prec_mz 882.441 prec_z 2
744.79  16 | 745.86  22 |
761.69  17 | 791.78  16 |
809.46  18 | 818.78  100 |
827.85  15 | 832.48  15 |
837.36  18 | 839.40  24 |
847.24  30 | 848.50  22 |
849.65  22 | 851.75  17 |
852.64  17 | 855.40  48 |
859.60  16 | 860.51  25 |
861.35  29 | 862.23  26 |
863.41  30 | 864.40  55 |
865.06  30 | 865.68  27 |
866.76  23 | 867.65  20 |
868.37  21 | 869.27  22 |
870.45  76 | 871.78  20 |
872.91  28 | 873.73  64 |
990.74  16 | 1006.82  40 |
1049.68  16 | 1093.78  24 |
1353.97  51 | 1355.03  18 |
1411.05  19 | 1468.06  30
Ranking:
  AGPAGGPYSGTSTLAMVAR | 99%
Elemental formula: C75H122N22O25S; Monoisotopic mass: 1762.8672 Da; Explained intensity: 34%; Bonds covered: 8 of 18; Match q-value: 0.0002
Marked peaks:
mz,ion
761.69,y7
1006.82,y10
1093.78,y11
1353.97,y13
1411.05,y14
1468.06,y15
818.78,y17^2
847.24,y18^2
873.73,parent-H2O^2
1355.03,y13 13C

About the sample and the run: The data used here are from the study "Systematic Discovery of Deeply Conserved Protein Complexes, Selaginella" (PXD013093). The sample was sourced from Selaginella moellendorffii. Sample conditions: run type: fraction series; material: green tissue; extract: native protein extract, size exclusion chromatography; fraction: SEC fraction 23. Digest: trypsin. The mass spectrometer used for acquisition was Orbitrap Fusion Lumos. Fragment masses are of low resolution, good to about 0.5 m/z.